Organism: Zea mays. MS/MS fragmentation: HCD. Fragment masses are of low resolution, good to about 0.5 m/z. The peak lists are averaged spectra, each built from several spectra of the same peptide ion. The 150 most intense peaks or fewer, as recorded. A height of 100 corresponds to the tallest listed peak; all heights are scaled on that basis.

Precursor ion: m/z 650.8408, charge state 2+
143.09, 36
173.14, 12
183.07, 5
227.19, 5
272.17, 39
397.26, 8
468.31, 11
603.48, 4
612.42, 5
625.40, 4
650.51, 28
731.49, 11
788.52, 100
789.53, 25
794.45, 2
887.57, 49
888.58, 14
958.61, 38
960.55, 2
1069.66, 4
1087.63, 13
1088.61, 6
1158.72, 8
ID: AAAEAVGEVNLEK
Est. probability: 99%
Mods: none; Calculated mass: 1299.6670 Da; Explained intensity: 73%; Cleavages seen: 6 of 12; Residues whose order the peaks leave open: E8-K13
What each peak is: b_2 at 143.09; b_5-NH3 at 397.26; y_6 at 731.49; y_7 at 788.52; y_7 13C at 789.53; y_8 at 887.57; y_8 13C at 888.58; y_9 at 958.61; y_10-H2O at 1069.66; y_10 at 1087.63; y_10 13C at 1088.61; y_11 at 1158.72